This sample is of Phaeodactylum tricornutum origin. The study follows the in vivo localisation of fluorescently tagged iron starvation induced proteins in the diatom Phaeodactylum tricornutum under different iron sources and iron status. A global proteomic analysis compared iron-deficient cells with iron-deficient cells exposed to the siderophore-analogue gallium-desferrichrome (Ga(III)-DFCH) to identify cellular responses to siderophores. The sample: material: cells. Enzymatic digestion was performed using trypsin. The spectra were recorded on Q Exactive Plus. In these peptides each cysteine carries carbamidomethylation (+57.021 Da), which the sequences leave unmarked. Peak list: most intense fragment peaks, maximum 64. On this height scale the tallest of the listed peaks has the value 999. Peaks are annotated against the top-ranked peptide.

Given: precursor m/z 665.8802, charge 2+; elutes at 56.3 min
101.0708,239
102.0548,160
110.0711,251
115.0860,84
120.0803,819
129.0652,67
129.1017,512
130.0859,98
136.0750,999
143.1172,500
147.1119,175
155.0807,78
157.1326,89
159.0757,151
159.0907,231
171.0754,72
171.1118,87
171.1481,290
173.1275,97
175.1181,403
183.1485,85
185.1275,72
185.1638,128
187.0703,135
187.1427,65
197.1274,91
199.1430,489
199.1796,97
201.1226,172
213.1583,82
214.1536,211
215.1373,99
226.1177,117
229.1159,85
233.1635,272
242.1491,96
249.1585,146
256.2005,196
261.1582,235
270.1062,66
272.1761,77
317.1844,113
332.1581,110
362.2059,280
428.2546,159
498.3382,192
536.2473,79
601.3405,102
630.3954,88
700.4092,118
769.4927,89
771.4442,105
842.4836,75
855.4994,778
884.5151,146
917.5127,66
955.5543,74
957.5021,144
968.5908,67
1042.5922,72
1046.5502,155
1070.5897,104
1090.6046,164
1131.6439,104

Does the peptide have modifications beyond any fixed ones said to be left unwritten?
Modifications to report: none.

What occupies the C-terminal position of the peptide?
It is arginine (R).

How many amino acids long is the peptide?
12 residues in total.

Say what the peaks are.
Q immonium = 101.07; F immonium = 120.08; y1 = 175.12; a2 = 233.16; int. AAV = 242.15; b2 = 261.16; y5 = 601.34; y6 = 700.41; y7 = 771.44; y8 = 842.48; y9 = 957.50; y10 = 1070.59

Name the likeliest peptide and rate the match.
LFLDAAVIQQGR
Assignment confidence: 99%
Other contenders: none
Likely also present: VVYLPQASALIR, 2+, precursor 665.40. Ions: b2 = 199.14; b3 = 362.21; y8 = 855.50; y9 = 968.59; b10 = 1042.59; y10 = 1131.64